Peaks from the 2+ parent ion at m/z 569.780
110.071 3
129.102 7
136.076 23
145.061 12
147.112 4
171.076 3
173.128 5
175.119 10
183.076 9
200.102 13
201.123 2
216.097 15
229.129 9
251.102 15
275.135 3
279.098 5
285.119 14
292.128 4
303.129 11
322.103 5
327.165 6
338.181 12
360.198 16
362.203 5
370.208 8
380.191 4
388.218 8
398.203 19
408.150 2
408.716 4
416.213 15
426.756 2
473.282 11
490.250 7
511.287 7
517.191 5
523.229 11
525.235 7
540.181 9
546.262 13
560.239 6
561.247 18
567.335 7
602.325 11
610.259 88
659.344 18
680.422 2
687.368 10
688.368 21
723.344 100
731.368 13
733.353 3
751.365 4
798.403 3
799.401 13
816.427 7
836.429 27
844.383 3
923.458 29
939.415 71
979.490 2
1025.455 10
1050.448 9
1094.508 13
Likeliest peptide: SGASLLSNM[Oxidation]SR
Estimated confidence: confident, 99%
Theoretical neutral mass: 1137.5448 Da
Explained intensity: 49%
Backbone bonds with an ion: 7 of 10
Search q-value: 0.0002
Protein match: Plakophilin-1 (Pkp1, P97350)
Taxon: Mus musculus
Observed mass: 1137.545 Da
Stretches of unproven order: S1-G2, N8-S10
Ions assigned: b2 at 145.061 | int(SL-28) at 173.128 | y1 at 175.119 | int(SL) at 201.123 | b3 at 216.097 | a4 at 275.135 | b4-18 at 285.119 | b4 at 303.129 | a5 at 388.218 | b5-18 at 398.203 | b5 at 416.213 | b6-18 at 511.287 | y4 at 523.229 | y5-64 at 546.262 | y5 at 610.259 | y6-64 at 659.344 | y6 at 723.344 | y7 at 836.429 | y8 at 923.458

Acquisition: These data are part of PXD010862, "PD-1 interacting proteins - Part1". The biological material was derived from Mus musculus. Recorded for this sample: material: CD4+ effector T cells; extract: Strep-Tactin affinity purification of PD-1 complexes. Peptides were generated by digestion with trypsin. The spectra were recorded on Orbitrap Fusion Lumos. Charge deconvolution was applied to those fragments whose charge was readable.